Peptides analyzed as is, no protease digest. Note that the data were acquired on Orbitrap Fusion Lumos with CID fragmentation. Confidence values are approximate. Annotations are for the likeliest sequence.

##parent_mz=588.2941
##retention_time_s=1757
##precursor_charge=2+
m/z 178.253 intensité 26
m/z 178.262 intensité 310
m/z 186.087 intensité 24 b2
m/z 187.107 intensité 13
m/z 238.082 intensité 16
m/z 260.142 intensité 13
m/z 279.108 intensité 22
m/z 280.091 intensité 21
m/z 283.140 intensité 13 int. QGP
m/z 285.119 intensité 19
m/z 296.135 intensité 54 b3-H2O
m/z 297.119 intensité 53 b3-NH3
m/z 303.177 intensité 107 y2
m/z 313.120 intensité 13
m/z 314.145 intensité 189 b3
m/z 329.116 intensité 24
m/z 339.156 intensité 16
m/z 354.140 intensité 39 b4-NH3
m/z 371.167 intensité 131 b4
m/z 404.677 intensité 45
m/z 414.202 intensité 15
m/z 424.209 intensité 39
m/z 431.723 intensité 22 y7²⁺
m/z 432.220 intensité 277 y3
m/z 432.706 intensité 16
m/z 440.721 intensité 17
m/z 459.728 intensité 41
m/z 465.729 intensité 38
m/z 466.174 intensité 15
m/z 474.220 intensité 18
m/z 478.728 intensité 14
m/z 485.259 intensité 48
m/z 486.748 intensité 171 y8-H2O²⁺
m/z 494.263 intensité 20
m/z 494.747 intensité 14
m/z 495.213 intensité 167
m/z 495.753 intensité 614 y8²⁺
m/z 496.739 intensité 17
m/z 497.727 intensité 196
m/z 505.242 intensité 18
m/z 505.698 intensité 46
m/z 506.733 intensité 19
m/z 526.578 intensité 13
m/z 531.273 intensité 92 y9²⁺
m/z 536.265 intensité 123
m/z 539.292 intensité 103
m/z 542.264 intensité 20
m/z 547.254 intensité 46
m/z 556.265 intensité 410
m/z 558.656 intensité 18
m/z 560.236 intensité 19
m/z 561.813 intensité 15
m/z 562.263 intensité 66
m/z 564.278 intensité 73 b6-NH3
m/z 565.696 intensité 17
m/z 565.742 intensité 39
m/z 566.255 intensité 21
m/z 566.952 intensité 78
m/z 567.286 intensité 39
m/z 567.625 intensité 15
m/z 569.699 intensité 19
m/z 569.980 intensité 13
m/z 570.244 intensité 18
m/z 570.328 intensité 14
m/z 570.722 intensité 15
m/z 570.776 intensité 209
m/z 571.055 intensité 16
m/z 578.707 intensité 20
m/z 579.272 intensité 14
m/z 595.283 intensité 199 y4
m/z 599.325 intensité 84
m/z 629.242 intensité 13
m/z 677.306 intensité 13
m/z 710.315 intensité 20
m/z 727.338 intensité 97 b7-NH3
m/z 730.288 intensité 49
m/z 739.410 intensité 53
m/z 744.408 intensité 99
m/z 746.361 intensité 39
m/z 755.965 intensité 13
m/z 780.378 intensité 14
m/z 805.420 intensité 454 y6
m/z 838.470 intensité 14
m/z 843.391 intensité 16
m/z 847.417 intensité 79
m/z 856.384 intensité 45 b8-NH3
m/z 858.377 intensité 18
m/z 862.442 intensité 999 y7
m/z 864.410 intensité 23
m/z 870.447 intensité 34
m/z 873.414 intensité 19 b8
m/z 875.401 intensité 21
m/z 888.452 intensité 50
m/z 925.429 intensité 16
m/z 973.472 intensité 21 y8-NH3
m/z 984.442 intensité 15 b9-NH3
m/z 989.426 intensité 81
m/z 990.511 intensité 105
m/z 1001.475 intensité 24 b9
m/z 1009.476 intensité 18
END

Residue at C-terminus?
It is arginine (R).

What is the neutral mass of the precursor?
Multiplying (m/z − 1.00728) by 2 gives a neutral mass of 1174.574 Da.

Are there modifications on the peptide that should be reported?
None to report.

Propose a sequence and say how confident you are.
NAQGPLYEQR
Est. probability: 99%